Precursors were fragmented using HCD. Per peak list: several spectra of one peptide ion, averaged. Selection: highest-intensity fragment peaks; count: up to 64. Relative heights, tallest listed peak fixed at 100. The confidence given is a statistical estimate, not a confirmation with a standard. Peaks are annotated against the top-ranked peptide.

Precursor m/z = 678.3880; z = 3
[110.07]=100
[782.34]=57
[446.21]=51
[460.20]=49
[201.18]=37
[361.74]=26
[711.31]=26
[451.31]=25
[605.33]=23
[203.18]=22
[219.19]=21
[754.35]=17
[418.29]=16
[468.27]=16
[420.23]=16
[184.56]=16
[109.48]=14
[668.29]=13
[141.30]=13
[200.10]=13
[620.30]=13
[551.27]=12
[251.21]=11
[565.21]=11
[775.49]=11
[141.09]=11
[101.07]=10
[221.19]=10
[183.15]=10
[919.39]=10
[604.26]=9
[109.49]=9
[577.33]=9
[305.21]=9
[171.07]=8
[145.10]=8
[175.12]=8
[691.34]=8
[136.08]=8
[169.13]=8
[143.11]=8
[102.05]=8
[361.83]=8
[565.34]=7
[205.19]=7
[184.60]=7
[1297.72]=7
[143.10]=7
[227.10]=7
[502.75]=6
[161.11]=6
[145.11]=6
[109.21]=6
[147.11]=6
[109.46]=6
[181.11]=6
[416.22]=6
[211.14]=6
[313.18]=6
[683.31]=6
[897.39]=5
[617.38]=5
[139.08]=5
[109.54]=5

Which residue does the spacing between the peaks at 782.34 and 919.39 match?
A difference of 137.05 is observed; it matches histidine (H), residue mass 137.06.

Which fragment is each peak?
{"451.31": "y1", "775.49": "y4", "420.23": "b1", "551.27": "b2", "711.31": "b3", "782.34": "b4", "919.39": "b5", "460.20": "b5^2", "683.31": "a3", "754.35": "a4", "110.07": "imm H", "305.21": "tag ion"}

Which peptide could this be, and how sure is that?
(itraq8)-DMC(cam)AHLLIPLNK(itraq8) (99%)